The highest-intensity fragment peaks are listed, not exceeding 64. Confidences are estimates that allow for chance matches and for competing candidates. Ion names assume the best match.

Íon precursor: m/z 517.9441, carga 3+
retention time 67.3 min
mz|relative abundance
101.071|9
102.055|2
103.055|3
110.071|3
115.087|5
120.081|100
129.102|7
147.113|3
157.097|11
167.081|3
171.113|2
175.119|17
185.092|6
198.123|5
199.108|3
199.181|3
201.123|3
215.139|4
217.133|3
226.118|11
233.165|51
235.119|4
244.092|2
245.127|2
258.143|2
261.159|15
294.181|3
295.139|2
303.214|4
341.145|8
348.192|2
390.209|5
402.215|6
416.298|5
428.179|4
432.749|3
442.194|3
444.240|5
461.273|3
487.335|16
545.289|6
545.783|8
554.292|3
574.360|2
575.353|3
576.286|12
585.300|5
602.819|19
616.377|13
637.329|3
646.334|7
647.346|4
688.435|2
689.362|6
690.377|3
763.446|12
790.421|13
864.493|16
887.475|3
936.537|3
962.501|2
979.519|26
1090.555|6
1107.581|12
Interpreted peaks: y1 +R = 175.119, y2 +K = 303.214, y3 +L = 416.298, y4 +A = 487.335, y5 +E = 616.377, y6 +F = 763.446, y7 +T = 864.493, y7^2 = 432.749, y8 +D = 979.519, y9 +Q = 1107.581, y9^2 = 554.292, y10^2 +P = 602.819, y10^3 = 402.215, y11^2 +S = 646.334, b2 +FL = 261.159, b3 +S = 348.192, b12^2 = 689.362, y8-NH3 = 962.501, y9-NH3 = 1090.555, y9-H2O^2 = 545.289, y9-NH3^2 = 545.783, y11-H2O^2 = 637.329, a2 = 233.165, int. SP-CO = 157.097, int. SP-H2O = 167.081, int. SP = 185.092, int. PQ-CO = 198.123, int. LS = 201.123, int. PQ = 226.118, int. QD = 244.092, int. PQD = 341.145, int. SPQD = 428.179, int. PQDT = 442.194, imm. Q = 101.071, imm. E = 102.055, imm. F = 120.081
Candidate peptides: {"FLSPQDTFEALKR": "firm"}
Modified residues: none
Molecular formula: C71H110N18O21
Precursor error: +0.8 ppm
Backbone bonds with an ion: 11 of 12
From protein: RNA-binding protein 12 (RBM12, Q9NTZ6)
Location: 350-362

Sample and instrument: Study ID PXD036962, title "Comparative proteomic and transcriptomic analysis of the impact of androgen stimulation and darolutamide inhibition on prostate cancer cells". The material is from Homo sapiens. Recorded for this sample: strain: VCaP; material: prostate cancer cell line. Digest: trypsin. For these measurements the instrument was Q Exactive Plus and fragmentation was done by HCD.